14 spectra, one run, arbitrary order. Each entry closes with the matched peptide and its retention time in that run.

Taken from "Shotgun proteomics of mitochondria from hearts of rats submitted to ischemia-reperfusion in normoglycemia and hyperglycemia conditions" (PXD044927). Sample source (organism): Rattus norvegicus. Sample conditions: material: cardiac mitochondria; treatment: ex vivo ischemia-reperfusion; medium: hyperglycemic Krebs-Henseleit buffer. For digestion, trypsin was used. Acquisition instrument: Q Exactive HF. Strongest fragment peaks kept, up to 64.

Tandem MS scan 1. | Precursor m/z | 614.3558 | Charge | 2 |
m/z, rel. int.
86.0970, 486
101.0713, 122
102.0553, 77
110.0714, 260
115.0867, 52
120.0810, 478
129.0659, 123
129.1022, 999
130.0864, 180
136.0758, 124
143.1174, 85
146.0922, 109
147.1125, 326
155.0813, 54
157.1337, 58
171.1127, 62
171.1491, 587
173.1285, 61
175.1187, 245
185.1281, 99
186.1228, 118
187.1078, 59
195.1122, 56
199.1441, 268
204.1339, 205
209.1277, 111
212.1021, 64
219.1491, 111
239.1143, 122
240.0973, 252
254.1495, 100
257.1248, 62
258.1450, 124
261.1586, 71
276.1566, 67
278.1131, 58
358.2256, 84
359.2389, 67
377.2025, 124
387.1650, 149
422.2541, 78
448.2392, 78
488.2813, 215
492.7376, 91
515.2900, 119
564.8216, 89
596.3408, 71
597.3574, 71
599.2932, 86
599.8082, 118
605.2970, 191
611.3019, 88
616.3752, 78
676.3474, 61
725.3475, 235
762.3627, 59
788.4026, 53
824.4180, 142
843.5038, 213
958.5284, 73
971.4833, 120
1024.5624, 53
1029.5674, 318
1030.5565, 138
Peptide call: VVADIREQLGK
ID confidence: almost certain
Next best: n/a
Peaks accounted for:
imm L/I: 86.0970
imm Q: 101.0713
imm E: 102.0553
y1-H2O: 129.1022
y1-NH3: 130.0864
y1: 147.1125
a2: 171.1491
y2-H2O: 186.1228
y2-NH3: 187.1078
b2: 199.1441
y2: 204.1339
y7++: 422.2541
y9++: 515.2900
y10++: 564.8216
y7: 843.5038
y8: 958.5284
y9: 1029.5674
Likely interfering peptide: QQFVNYATEK, charge 2, m/z 614.30; its peaks: b2 257.1248, y2 276.1566, y3 377.2025, y4 448.2392, y5 611.3019, y6 725.3475, y7 824.4180, y8 971.4833
RT (min): 31.6

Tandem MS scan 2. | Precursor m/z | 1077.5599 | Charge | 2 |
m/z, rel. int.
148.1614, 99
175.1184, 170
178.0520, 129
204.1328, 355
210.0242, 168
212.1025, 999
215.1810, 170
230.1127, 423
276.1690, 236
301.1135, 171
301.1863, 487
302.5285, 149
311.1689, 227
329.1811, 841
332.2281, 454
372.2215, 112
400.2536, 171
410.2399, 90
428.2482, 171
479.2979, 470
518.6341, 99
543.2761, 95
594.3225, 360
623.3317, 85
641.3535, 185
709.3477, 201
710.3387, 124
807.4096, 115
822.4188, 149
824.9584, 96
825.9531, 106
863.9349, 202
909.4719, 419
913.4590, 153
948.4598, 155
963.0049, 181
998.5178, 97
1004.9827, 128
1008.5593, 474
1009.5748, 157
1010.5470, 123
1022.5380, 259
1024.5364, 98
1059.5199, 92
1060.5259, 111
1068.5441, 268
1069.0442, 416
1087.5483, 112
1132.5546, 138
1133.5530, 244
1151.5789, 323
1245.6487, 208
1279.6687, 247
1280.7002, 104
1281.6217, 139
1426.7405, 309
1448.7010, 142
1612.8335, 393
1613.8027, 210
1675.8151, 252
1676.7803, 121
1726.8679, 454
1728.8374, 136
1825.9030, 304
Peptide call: GTAVVNGEFKELSLDDFKGK
ID confidence: almost certain
Next best: n/a
Peaks accounted for:
y2: 204.1328
b3-H2O: 212.1025
b3: 230.1127
internal FK: 276.1690
internal NGE: 301.1135
a4: 301.1863
b4-H2O: 311.1689
b4: 329.1811
y3: 332.2281
a5: 400.2536
b5-H2O: 410.2399
b5: 428.2482
y4: 479.2979
y5: 594.3225
b12++: 623.3317
y6: 709.3477
b8-H2O: 710.3387
y15++: 863.9349
y8: 909.4719
y16++: 913.4590
y17++: 963.0049
y18++: 998.5178
y9: 1022.5380
prec-H2O++: 1068.5441
prec-NH3++: 1069.0442
b11: 1132.5546
y10: 1151.5789
b12: 1245.6487
y11: 1279.6687
y12: 1426.7405
y14: 1612.8335
b16: 1675.8151
y15: 1726.8679
y16: 1825.9030
RT (min): 56.2

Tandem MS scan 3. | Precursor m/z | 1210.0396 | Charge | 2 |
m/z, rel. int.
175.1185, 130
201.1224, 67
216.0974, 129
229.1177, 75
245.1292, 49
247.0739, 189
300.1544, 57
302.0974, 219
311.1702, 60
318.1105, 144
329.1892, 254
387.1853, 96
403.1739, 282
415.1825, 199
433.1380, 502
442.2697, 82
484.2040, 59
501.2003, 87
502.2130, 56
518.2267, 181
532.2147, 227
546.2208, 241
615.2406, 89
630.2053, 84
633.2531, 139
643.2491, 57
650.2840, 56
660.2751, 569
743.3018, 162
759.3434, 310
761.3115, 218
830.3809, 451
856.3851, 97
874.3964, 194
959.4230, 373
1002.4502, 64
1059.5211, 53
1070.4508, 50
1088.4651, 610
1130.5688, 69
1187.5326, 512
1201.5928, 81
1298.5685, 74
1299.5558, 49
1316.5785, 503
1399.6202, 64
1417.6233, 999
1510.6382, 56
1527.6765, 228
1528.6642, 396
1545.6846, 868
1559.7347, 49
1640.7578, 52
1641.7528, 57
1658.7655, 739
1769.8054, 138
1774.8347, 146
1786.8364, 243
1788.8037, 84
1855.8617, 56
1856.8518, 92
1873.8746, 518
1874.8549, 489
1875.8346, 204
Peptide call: MDADLSQLQTEVEEAVQEC[Nethylmaleimide]R
ID confidence: almost certain
Next best: n/a
Peaks accounted for:
y1: 175.1185
internal LS: 201.1224
internal SQ: 216.0974
internal DL: 229.1177
b2: 247.0739
internal ADL: 300.1544
internal DAD: 302.0974
b3: 318.1105
internal ADLS: 387.1853
y2: 403.1739
internal DADL: 415.1825
b4: 433.1380
a5: 518.2267
y3: 532.2147
b5: 546.2208
b6-H2O: 615.2406
b6: 633.2531
y4-NH3: 643.2491
y10-NH3++: 650.2840
y4: 660.2751
b7-H2O: 743.3018
y5: 759.3434
b7: 761.3115
y6: 830.3809
b8-H2O: 856.3851
b8: 874.3964
y7: 959.4230
b9: 1002.4502
y8-H2O: 1070.4508
y8: 1088.4651
y9: 1187.5326
y10-H2O: 1298.5685
y10-NH3: 1299.5558
y10: 1316.5785
y11-H2O: 1399.6202
y11: 1417.6233
y12-H2O: 1527.6765
y12-NH3: 1528.6642
y12: 1545.6846
y13-H2O: 1640.7578
y13-NH3: 1641.7528
y13: 1658.7655
y14-NH3: 1769.8054
y14: 1786.8364
RT (min): 87.5

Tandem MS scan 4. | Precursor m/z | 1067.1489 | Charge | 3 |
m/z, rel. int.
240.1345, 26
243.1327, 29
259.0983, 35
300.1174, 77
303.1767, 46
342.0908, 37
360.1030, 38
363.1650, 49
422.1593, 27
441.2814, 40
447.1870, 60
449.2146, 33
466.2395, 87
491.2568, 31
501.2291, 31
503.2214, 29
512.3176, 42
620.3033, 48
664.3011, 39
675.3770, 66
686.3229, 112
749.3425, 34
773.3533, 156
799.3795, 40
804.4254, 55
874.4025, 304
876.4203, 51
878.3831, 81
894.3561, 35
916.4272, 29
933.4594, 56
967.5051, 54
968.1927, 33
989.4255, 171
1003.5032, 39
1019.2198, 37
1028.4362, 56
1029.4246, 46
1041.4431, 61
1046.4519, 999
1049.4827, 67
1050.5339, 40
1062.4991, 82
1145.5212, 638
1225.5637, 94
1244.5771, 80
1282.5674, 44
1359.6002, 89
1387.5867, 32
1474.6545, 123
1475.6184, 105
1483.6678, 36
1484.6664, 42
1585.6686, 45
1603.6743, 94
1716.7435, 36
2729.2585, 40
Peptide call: AIKQAYEEEYGSNLEDDVVGDTSGYYQR
ID confidence: almost certain
Next best: n/a
Peaks accounted for:
internal LE: 243.1327
y2: 303.1767
internal EDD-H2O: 342.0908
internal EDD: 360.1030
internal QAY: 363.1650
b4: 441.2814
y3-NH3: 449.2146
y3: 466.2395
internal KQAY: 491.2568
b5: 512.3176
b6: 675.3770
y5: 686.3229
y6: 773.3533
b7: 804.4254
y7: 874.4025
b8-NH3: 916.4272
b8: 933.4594
y8: 989.4255
y9-H2O: 1028.4362
y9-NH3: 1029.4246
y9: 1046.4519
b9: 1062.4991
y10: 1145.5212
b10: 1225.5637
y11: 1244.5771
y12: 1359.6002
y13: 1474.6545
b13: 1483.6678
b13 iso1: 1484.6664
y14-H2O: 1585.6686
y14: 1603.6743
y15: 1716.7435
RT (min): 61.2

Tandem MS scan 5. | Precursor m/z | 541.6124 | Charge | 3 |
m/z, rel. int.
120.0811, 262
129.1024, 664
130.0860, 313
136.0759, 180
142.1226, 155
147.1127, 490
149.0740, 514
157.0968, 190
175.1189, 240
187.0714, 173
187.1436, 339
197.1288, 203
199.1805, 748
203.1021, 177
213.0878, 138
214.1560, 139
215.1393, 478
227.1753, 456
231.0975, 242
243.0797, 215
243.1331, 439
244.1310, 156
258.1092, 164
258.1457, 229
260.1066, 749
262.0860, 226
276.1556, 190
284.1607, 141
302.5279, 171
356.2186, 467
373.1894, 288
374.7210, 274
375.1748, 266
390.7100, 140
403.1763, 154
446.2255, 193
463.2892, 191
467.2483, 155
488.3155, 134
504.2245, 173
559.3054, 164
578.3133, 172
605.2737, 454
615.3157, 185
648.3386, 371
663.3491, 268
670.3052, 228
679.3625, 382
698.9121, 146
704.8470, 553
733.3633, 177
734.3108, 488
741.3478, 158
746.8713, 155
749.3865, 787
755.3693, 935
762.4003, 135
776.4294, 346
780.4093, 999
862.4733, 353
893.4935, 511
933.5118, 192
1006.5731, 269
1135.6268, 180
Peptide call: ITYRELLETTC[Nethylmaleimide]R
ID confidence: almost certain
Next best: n/a
Peaks accounted for:
imm Y: 136.0759
y1: 175.1189
a2: 187.1436
b2-H2O: 197.1288
b2: 215.1393
internal ELL: 356.2186
y2: 403.1763
y3: 504.2245
y4: 605.2737
b5: 663.3491
y10++: 704.8470
y5: 734.3108
y11++: 755.3693
b6: 776.4294
Likely interfering peptide: MQLLEIITTDKTSK, charge 3, m/z 540.97; its peaks: y1 147.1127, b2 260.1066, b3 373.1894, y4 463.2892, y5 578.3133, b5 615.3157, y6 679.3625, y7 780.4093, y8 893.4935, y9 1006.5731, y10 1135.6268
RT (min): 62.2

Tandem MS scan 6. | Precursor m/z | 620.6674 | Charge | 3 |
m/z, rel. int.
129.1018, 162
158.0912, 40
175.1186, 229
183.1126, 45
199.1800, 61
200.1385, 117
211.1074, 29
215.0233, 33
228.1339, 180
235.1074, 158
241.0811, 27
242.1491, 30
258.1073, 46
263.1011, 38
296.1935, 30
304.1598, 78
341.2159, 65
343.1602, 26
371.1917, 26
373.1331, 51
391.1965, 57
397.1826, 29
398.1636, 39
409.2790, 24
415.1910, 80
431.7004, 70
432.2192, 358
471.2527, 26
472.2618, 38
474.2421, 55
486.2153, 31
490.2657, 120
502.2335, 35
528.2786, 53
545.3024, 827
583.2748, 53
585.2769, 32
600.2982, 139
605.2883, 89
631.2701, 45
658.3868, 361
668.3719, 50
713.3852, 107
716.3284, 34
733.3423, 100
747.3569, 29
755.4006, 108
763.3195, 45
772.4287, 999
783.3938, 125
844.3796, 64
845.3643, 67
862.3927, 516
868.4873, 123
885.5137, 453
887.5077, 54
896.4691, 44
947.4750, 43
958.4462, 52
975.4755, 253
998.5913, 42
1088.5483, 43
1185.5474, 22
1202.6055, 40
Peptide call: DFKVDQEIINIIQER
ID confidence: almost certain
Next best: n/a
Peaks accounted for:
y1-NH3: 158.0912
y1: 175.1186
internal IN-CO: 200.1385
internal IN: 228.1339
a2: 235.1074
internal IQ: 242.1491
internal QE: 258.1073
b2: 263.1011
y2: 304.1598
internal IIN: 341.2159
internal VDQ: 343.1602
internal QEI: 371.1917
internal DQE: 373.1331
b3: 391.1965
y3-NH3: 415.1910
b7++: 431.7004
y3: 432.2192
internal KVDQ: 471.2527
internal DQEI: 486.2153
b4: 490.2657
y4-NH3: 528.2786
y4: 545.3024
b5: 605.2883
y5: 658.3868
b6-NH3: 716.3284
b6: 733.3423
y6-NH3: 755.4006
y6: 772.4287
b7-H2O: 844.3796
b7-NH3: 845.3643
b7: 862.3927
y7-NH3: 868.4873
y7: 885.5137
a8: 947.4750
b8-NH3: 958.4462
b8: 975.4755
y8: 998.5913
b9: 1088.5483
b10: 1202.6055
RT (min): 81.7

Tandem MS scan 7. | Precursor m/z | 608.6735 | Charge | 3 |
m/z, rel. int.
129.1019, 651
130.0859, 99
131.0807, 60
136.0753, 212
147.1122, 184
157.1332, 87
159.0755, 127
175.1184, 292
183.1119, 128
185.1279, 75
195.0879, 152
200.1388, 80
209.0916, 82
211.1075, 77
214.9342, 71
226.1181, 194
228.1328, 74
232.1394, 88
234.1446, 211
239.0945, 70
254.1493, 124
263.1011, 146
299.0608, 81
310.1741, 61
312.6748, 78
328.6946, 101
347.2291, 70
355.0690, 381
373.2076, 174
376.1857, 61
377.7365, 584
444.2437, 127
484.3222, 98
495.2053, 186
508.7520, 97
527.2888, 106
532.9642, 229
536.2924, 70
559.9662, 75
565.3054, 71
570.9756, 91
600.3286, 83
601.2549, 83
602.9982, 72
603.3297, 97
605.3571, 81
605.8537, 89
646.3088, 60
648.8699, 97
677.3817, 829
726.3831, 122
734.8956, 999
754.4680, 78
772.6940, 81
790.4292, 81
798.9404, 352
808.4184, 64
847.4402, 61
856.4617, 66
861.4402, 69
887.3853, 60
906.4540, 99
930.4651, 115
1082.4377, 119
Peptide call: LNKDGSLQVDGGRPVLR
ID confidence: almost certain
Next best: n/a
Peaks accounted for:
y1: 175.1184
a2: 200.1388
b2-NH3: 211.1075
b2: 228.1328
y7++: 377.7365
y4: 484.3222
y15+++: 532.9642
y16+++: 570.9756
prec-NH3+++: 602.9982
prec-NH3+++ iso1: 603.3297
y11++: 605.3571
y11++ iso1: 605.8537
y12++: 648.8699
y13++: 677.3817
y14-NH3++: 726.3831
y14++: 734.8956
y7: 754.4680
y15-NH3++: 790.4292
y15++: 798.9404
RT (min): 29.4

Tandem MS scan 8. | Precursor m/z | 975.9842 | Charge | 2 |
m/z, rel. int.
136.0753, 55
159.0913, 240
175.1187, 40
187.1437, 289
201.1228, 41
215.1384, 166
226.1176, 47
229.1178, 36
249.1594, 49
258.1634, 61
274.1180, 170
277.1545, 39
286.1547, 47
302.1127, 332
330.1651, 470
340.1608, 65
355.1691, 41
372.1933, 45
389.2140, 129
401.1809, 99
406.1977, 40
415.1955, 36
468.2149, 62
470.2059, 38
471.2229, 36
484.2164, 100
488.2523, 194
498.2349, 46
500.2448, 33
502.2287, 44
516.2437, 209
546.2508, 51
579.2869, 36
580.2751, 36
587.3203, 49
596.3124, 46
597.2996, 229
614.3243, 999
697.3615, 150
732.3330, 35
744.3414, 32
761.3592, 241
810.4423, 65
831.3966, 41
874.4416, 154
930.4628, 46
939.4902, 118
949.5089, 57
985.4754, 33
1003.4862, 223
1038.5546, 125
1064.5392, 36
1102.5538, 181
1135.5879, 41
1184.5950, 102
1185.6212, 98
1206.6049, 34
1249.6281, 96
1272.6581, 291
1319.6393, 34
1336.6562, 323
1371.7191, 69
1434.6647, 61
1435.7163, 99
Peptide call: TIDWVSFVEIM[Oxidation]PQNQK
ID confidence: almost certain
Next best: n/a
Peaks accounted for:
imm W: 159.0913
a2: 187.1437
internal ID-CO: 201.1228
b2: 215.1384
internal PQ: 226.1176
internal ID: 229.1178
internal DW-CO: 274.1180
internal WV: 286.1547
internal DW: 302.1127
b3: 330.1651
internal PQN: 340.1608
y3: 389.2140
internal DWV: 401.1809
internal IDW: 415.1955
a4: 488.2523
b4-H2O: 498.2349
y4-NH3: 500.2448
b4: 516.2437
b5-H2O: 597.2996
y5: 614.3243
y6-CH4SO: 697.3615
y6: 761.3592
y7-CH4SO: 810.4423
b7-H2O: 831.3966
y7: 874.4416
b8-H2O: 930.4628
y8-CH4SO: 939.4902
y8-H2O: 985.4754
y8: 1003.4862
y9-CH4SO: 1038.5546
y9: 1102.5538
y10-CH4SO: 1185.6212
y10: 1249.6281
y11-CH4SO: 1272.6581
b11-H2O: 1319.6393
y11: 1336.6562
y12-CH4SO: 1371.7191
y12: 1435.7163
RT (min): 82.7

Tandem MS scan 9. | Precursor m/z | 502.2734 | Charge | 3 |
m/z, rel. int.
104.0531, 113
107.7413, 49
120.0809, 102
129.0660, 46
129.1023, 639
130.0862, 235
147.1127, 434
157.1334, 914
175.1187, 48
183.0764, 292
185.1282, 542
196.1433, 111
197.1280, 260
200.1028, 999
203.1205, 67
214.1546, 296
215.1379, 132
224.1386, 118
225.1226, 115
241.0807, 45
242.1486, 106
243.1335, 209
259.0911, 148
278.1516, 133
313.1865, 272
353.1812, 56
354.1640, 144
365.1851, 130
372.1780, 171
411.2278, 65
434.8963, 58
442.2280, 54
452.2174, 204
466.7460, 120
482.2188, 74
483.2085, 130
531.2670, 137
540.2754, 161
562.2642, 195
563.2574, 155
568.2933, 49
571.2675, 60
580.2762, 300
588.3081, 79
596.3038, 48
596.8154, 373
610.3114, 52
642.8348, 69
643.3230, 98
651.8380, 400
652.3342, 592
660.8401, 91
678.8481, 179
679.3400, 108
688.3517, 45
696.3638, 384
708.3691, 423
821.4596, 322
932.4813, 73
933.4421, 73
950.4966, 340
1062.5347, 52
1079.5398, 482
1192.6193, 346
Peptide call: IAQLEEIKQSSMK
ID confidence: almost certain
Next best: n/a
Peaks accounted for:
imm M: 104.0531
y1-H2O: 129.1023
y1-NH3: 130.0862
y1: 147.1127
a2: 157.1334
b2: 185.1282
internal AQ: 200.1028
internal QL-CO: 214.1546
internal LE-CO: 215.1379
internal LE-H2O: 225.1226
internal EE-H2O: 241.0807
internal QL: 242.1486
internal LE: 243.1335
internal EE: 259.0911
y2: 278.1516
b3: 313.1865
internal LEE-H2O: 354.1640
y3: 365.1851
internal LEE: 372.1780
y7++: 411.2278
internal AQLE: 442.2280
y4: 452.2174
y8-H2O++: 466.7460
y9-H2O++: 531.2670
y9++: 540.2754
y5-H2O: 562.2642
y5: 580.2762
y10-NH3++: 588.3081
y10++: 596.8154
y11-H2O++: 651.8380
y11-NH3++: 652.3342
y11++: 660.8401
y12++: 696.3638
y6: 708.3691
y7: 821.4596
y8-H2O: 932.4813
y8: 950.4966
y9: 1079.5398
y10: 1192.6193
RT (min): 33.3

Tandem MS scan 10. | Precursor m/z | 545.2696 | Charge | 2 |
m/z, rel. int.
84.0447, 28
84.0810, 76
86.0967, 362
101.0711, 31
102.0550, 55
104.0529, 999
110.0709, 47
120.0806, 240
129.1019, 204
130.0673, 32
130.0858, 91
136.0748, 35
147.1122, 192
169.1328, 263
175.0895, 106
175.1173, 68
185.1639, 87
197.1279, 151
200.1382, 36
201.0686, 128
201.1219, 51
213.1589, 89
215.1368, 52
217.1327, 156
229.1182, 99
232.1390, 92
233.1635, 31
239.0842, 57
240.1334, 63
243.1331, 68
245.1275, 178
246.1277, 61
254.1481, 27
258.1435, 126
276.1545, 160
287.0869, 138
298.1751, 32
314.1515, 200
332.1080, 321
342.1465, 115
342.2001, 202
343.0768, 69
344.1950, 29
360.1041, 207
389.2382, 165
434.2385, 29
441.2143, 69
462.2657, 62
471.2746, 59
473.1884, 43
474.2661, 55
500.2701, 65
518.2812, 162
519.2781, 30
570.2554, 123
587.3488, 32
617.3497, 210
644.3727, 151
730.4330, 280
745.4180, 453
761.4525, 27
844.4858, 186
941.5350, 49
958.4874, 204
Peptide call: MC[Nethylmaleimide]LVEIEK
ID confidence: almost certain
Next best: n/a
Peaks accounted for:
imm E-H2O: 84.0447
imm K-NH3: 84.0810
imm L/I: 86.0967
imm E: 102.0550
imm M: 104.0529
y1-H2O: 129.1019
y1-NH3: 130.0858
y1: 147.1122
internal LV-CO: 185.1639
internal VE-CO: 201.1219
internal LV: 213.1589
internal EI-CO: 215.1368
internal VE: 229.1182
internal EI: 243.1331
y2-H2O: 258.1435
y2: 276.1545
internal C[Nethylmaleimide]L-CO: 314.1515
a2: 332.1080
internal C[Nethylmaleimide]L: 342.1465
internal LVE: 342.2001
b2: 360.1041
y3: 389.2382
internal C[Nethylmaleimide]LV: 441.2143
b3: 473.1884
y4-H2O: 500.2701
y4: 518.2812
internal C[Nethylmaleimide]LVE: 570.2554
y5: 617.3497
y6: 730.4330
y7: 958.4874
Likely interfering peptide: FPVTGLIEGR, charge 2, m/z 544.81; its peaks: y1 175.1173, y2 232.1390, b2 245.1275, b3 344.1950, y4 474.2661, y5 587.3488, y6 644.3727, y7 745.4180, y8 844.4858, y9 941.5350
RT (min): 59.0

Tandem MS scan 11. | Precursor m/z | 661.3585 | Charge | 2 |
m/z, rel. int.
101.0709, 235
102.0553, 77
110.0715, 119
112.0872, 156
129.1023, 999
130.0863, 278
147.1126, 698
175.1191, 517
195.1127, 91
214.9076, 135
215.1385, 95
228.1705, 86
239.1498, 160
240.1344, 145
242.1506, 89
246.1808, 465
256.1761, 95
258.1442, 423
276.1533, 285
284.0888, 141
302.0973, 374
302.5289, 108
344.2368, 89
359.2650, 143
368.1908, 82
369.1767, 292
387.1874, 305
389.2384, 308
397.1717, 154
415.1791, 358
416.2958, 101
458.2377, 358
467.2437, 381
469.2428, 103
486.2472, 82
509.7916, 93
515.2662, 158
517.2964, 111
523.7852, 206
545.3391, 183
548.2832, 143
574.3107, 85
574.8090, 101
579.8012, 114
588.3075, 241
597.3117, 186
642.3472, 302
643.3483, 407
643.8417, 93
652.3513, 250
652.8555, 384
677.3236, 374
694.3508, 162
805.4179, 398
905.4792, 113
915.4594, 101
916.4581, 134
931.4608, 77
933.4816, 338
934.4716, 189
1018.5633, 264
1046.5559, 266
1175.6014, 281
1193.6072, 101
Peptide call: VREYEKQLEK
ID confidence: almost certain
Next best: n/a
Peaks accounted for:
imm Q: 101.0709
imm E: 102.0553
imm R-NH3: 112.0872
y1-H2O: 129.1023
y1-NH3: 130.0863
y1: 147.1126
b2-NH3: 239.1498
internal QL: 242.1506
b2: 256.1761
y2-H2O: 258.1442
y2: 276.1533
b3-NH3: 368.1908
y3: 389.2384
b7-H2O++: 458.2377
b7++: 467.2437
b8-NH3++: 515.2662
y4: 517.2964
b8++: 523.7852
b4: 548.2832
b9++: 588.3075
prec-H2O++: 652.3513
prec-H2O++ iso1: 652.8555
b5: 677.3236
b6: 805.4179
a7: 905.4792
b7-H2O: 915.4594
b7-NH3: 916.4581
b7: 933.4816
a8: 1018.5633
b8: 1046.5559
b9: 1175.6014
RT (min): 9.3

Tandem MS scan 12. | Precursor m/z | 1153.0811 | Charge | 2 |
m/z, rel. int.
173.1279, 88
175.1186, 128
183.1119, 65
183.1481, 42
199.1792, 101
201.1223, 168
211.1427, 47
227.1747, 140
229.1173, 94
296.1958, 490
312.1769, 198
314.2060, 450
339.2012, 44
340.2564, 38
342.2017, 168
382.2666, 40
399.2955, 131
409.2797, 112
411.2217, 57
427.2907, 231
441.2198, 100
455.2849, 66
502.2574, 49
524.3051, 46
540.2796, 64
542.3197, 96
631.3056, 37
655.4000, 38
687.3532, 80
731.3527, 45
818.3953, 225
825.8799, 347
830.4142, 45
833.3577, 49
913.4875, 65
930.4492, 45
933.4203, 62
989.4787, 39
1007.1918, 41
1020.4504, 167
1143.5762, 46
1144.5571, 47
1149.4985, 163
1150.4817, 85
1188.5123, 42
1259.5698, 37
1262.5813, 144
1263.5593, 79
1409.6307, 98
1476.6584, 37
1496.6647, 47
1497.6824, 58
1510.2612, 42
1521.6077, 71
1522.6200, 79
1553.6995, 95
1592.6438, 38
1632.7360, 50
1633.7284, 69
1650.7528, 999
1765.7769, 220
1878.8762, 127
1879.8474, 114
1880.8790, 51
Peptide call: ISLLLDPGSFLESDMFVEHR
ID confidence: almost certain
Next best: n/a
Peaks accounted for:
a2: 173.1279
y1: 175.1186
b2-H2O: 183.1119
internal LL-CO: 199.1792
b2: 201.1223
internal LL: 227.1747
internal LD: 229.1173
b3-H2O: 296.1958
y2: 312.1769
b3: 314.2060
internal LLL: 340.2564
internal LLD: 342.2017
a4: 399.2955
b4-H2O: 409.2797
b4: 427.2907
y3: 441.2198
internal LLLD: 455.2849
y4: 540.2796
internal PGSFLE: 631.3056
b6: 655.4000
y5: 687.3532
y6: 818.3953
y14++: 825.8799
y7: 933.4203
y8: 1020.4504
prec-NH3++: 1144.5571
y9: 1149.4985
y10: 1262.5813
y11: 1409.6307
y12: 1496.6647
y13: 1553.6995
y14-H2O: 1632.7360
y14-NH3: 1633.7284
y14: 1650.7528
y15: 1765.7769
y16: 1878.8762
RT (min): 86.0

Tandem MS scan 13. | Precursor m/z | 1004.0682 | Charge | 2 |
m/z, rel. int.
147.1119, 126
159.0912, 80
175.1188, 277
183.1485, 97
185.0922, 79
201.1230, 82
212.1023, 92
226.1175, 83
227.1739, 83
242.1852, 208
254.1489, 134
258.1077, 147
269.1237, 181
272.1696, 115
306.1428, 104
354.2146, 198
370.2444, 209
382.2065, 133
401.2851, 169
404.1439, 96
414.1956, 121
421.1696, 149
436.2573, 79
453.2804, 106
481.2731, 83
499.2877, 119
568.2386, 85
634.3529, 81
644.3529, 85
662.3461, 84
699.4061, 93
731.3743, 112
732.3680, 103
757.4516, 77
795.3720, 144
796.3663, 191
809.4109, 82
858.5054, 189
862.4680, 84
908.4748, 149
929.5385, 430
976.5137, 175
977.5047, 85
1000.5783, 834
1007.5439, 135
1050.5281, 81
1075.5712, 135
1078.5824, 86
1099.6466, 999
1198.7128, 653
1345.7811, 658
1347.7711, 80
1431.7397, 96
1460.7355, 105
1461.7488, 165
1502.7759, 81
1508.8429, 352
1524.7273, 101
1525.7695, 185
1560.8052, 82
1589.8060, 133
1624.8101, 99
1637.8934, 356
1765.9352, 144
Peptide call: LKQEYFVVAATLQDIIR
ID confidence: almost certain
Next best: n/a
Peaks accounted for:
y1: 175.1188
internal II: 227.1739
b2: 242.1852
internal QE: 258.1077
b3: 370.2444
y3: 401.2851
internal QEY: 421.1696
b4-H2O: 481.2731
b4: 499.2877
internal QEYF: 568.2386
a5: 634.3529
b5: 662.3461
y6: 757.4516
b6: 809.4109
y7: 858.5054
b7: 908.4748
y8: 929.5385
y9: 1000.5783
b8: 1007.5439
b9: 1078.5824
y10: 1099.6466
y11: 1198.7128
y12: 1345.7811
y13: 1508.8429
b14-NH3: 1589.8060
y14: 1637.8934
y15: 1765.9352
RT (min): 82.0

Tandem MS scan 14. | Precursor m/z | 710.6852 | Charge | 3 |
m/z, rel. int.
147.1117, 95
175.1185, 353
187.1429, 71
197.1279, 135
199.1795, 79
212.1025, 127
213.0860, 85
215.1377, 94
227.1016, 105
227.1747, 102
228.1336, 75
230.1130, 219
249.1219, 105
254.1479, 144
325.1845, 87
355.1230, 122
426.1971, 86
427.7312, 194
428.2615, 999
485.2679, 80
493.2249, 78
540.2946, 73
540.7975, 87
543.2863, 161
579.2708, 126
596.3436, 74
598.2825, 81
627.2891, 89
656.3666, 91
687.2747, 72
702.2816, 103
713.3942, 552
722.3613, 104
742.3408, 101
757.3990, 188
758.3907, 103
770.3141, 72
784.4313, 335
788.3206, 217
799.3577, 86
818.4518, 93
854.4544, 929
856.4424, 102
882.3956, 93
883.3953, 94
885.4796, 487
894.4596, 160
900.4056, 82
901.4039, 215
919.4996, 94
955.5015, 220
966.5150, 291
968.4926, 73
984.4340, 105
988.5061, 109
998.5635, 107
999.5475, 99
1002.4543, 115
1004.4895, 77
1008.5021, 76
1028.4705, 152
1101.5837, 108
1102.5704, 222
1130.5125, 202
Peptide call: KYESAYGTQFTPC[Nethylmaleimide]QLLR
ID confidence: almost certain
Next best: n/a
Peaks accounted for:
y1: 175.1185
y6++: 427.7312
b5: 579.2708
b6: 742.3408
y5: 757.3990
b7: 799.3577
y6: 854.4544
b8-H2O: 882.3956
b8-H2O iso1: 883.3953
b8: 900.4056
y7: 955.5015
b9: 1028.4705
y8: 1102.5704
RT (min): 68.1